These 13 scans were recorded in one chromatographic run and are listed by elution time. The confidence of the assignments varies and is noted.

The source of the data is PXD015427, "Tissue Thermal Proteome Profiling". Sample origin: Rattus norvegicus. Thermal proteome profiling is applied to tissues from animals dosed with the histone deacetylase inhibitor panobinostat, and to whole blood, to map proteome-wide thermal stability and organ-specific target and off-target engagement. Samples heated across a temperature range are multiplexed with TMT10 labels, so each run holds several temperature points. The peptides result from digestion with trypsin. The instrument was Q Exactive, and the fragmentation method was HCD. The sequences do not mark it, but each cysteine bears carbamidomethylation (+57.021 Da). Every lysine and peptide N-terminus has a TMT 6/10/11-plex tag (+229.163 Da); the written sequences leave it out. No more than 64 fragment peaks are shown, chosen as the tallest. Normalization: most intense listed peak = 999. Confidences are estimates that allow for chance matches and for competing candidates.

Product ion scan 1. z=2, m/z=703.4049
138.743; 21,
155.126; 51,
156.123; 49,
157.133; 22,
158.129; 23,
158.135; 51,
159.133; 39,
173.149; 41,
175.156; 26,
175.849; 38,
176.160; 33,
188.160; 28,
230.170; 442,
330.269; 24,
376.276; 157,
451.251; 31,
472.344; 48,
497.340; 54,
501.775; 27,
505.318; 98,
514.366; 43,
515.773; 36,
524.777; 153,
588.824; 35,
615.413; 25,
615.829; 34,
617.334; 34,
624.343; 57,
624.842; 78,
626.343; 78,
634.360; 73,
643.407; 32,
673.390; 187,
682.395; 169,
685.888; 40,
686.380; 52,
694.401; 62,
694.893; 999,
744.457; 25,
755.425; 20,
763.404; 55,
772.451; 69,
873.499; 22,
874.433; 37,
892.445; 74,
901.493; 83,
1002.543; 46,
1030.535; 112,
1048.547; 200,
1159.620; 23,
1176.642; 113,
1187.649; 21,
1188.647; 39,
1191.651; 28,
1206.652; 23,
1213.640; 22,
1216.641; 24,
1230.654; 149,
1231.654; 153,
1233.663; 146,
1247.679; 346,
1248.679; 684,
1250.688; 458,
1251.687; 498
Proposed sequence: unknown

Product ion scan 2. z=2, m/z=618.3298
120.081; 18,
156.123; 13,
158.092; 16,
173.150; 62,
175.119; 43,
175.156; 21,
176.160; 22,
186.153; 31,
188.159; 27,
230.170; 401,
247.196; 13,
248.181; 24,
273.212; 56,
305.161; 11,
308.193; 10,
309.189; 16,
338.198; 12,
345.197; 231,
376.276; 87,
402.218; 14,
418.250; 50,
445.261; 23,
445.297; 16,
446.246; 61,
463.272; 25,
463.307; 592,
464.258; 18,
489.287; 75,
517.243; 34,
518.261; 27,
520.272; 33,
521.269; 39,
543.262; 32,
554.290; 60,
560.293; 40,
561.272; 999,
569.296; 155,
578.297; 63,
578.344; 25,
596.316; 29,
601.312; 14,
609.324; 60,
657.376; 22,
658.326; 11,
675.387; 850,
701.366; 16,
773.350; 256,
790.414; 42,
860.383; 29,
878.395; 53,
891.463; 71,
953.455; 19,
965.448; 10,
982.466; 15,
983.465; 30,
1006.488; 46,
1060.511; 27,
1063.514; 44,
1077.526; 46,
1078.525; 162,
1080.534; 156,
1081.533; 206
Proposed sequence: DTDPDSK, probability 80%
Fragment matches:
mz,ion
230.170,intact tag
338.198,y4++
345.197,b1
376.276,y1
418.250,a2
445.297,y2-H2O
446.246,b2
463.307,y2
543.262,b3-H2O
561.272,b3
609.324,precursor-H2O++
657.376,y4-H2O
658.326,b4
675.387,y4
773.350,b5
790.414,y5
860.383,b6
891.463,y6

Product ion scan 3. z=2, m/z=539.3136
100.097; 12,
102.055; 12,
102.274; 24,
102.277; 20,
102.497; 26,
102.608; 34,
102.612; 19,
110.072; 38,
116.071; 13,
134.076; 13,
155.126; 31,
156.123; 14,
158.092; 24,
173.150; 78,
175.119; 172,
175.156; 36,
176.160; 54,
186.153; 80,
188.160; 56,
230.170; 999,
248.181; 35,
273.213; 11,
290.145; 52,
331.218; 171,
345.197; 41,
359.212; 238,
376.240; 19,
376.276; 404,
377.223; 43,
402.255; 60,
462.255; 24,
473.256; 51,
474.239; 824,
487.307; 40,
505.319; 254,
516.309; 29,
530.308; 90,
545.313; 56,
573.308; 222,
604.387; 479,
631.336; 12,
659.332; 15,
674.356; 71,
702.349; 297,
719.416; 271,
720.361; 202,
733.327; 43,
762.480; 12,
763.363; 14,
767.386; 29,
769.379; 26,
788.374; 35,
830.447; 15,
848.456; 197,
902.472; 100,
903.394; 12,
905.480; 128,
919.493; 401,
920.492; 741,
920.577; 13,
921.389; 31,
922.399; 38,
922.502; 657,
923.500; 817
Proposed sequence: no peptide assigned

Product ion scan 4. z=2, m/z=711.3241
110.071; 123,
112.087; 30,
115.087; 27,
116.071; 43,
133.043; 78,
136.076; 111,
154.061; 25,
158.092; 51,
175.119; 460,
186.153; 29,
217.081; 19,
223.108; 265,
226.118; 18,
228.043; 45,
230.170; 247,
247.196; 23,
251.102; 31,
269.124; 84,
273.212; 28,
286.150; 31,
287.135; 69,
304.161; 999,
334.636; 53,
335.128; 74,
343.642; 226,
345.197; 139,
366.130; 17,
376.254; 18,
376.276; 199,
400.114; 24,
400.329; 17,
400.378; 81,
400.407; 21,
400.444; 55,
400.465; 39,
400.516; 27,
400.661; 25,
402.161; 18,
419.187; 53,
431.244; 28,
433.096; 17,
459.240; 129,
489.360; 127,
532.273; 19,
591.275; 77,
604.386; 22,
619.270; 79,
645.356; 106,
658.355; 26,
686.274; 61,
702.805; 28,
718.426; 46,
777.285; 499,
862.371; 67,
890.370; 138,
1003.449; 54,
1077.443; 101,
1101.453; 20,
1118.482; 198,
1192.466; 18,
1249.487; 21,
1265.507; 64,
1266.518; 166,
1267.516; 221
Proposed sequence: no reliable match

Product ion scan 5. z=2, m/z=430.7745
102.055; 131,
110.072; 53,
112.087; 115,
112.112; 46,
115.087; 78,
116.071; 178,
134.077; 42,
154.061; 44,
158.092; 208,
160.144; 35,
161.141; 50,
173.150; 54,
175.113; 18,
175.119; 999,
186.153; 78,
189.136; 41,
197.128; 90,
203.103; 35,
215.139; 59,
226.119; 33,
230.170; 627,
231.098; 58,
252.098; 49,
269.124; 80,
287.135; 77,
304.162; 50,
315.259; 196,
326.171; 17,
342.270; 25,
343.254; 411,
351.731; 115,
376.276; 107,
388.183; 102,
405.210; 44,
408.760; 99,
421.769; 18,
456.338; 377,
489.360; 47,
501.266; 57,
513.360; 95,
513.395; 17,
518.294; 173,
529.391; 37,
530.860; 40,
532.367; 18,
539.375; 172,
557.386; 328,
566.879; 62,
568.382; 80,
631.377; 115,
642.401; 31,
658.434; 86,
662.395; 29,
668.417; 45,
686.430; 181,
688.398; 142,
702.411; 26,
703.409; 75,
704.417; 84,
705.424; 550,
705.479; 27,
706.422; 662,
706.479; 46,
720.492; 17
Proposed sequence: unassigned

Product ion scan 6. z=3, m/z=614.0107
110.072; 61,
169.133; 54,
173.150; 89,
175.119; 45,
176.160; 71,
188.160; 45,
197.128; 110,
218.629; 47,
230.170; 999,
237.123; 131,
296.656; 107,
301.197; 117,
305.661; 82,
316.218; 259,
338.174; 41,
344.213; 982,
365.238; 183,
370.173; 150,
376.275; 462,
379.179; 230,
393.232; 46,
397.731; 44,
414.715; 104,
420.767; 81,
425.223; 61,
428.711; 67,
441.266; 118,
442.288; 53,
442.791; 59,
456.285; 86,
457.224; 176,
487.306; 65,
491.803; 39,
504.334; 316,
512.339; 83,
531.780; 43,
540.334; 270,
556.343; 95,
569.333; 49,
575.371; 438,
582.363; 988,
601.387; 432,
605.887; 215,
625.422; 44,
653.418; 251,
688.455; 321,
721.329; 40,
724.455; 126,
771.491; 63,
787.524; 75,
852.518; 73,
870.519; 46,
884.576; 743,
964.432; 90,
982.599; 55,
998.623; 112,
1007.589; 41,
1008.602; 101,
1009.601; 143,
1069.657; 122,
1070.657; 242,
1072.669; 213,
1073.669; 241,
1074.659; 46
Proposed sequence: not identified
Part of the spectrum fits: NPVIAQK (2+, m/z 614.40): y1 376.275, b2 441.266, y2 504.334, b3 540.334, y3 575.371, b4 653.418, y4 688.455, b5 724.455, y5 787.524, b6 852.518, y6 884.576

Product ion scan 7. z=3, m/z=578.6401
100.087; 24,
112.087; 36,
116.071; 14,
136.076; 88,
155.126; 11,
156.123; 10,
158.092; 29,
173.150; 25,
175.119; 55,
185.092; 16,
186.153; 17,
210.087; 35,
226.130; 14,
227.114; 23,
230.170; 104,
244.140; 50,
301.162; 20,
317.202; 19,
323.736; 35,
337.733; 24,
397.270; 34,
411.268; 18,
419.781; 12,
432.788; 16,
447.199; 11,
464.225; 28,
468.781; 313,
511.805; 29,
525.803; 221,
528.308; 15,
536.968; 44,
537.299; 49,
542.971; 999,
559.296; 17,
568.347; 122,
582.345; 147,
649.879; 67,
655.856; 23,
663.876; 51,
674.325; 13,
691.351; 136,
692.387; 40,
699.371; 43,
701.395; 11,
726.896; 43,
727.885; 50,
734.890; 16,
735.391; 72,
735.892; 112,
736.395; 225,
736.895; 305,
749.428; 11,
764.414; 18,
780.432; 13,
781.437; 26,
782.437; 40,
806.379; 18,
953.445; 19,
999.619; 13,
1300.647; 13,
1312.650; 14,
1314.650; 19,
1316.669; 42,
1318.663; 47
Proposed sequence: unidentified

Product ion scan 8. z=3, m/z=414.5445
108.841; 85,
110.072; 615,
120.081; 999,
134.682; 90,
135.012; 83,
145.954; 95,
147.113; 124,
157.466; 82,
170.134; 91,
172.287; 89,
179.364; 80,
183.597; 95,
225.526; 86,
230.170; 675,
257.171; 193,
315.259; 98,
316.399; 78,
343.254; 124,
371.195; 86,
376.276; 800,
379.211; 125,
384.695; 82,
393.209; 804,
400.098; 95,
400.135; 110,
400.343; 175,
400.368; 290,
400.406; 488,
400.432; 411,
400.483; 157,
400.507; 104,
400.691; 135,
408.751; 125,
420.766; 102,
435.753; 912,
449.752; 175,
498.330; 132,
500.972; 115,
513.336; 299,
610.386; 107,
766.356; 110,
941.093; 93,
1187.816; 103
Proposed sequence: no confident match

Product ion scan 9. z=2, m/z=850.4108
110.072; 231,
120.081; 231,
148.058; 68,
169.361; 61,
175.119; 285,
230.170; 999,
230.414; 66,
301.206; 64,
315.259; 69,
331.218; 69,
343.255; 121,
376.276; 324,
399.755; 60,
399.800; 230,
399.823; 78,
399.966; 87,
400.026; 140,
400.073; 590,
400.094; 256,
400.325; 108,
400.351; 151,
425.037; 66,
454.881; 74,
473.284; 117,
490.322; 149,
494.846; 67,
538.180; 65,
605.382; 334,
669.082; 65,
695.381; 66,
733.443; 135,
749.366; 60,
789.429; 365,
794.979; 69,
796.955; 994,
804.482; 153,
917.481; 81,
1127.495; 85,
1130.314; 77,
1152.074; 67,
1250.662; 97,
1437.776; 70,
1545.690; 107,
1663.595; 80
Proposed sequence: no peptide assigned

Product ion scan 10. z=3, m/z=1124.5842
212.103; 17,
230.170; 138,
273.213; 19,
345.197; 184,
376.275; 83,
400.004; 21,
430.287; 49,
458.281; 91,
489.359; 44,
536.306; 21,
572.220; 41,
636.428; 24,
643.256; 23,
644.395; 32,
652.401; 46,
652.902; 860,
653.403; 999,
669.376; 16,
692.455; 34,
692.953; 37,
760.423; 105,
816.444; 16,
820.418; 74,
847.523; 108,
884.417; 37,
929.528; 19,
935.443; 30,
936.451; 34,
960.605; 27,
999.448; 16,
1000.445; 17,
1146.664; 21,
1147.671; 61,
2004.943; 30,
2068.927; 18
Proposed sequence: no peptide assigned

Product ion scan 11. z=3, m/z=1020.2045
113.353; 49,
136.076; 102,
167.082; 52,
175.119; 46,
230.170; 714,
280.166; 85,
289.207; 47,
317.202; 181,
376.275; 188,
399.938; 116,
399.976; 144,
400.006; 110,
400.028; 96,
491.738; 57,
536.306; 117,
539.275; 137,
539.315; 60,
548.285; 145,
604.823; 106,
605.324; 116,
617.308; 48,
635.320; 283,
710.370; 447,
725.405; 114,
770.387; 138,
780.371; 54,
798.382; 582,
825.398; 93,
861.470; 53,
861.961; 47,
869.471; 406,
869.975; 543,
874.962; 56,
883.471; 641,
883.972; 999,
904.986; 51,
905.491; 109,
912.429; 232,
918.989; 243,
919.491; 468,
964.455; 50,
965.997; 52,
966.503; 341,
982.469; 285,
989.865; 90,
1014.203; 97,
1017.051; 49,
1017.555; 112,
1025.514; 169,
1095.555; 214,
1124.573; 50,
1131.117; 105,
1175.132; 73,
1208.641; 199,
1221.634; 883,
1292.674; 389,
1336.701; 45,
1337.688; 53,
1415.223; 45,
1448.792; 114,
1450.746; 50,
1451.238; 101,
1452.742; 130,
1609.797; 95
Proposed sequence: no peptide assigned

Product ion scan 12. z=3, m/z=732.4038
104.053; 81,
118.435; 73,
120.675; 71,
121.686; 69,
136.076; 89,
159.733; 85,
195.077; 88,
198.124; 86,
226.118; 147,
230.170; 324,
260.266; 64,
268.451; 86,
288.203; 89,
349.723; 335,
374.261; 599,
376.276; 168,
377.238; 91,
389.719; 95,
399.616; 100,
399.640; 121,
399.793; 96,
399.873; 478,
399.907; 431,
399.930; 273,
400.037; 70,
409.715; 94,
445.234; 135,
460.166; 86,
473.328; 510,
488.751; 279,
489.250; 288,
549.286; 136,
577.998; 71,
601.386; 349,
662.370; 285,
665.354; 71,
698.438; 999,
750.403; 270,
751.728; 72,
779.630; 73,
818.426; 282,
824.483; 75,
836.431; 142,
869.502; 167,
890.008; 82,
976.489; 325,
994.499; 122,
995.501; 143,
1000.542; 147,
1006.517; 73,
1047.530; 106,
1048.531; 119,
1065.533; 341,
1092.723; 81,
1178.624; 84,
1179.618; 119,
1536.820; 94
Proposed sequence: no peptide assigned

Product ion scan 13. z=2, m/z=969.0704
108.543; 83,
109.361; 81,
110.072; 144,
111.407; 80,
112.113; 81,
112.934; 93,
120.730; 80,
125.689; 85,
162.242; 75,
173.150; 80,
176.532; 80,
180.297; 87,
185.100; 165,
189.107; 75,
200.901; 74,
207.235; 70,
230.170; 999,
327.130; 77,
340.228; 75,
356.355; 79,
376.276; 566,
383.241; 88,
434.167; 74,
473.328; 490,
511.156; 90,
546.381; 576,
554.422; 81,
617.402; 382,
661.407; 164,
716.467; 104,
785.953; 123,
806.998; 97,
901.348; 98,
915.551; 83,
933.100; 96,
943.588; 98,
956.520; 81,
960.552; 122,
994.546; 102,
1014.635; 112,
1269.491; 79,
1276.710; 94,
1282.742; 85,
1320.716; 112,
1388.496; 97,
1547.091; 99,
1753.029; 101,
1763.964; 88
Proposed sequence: unassigned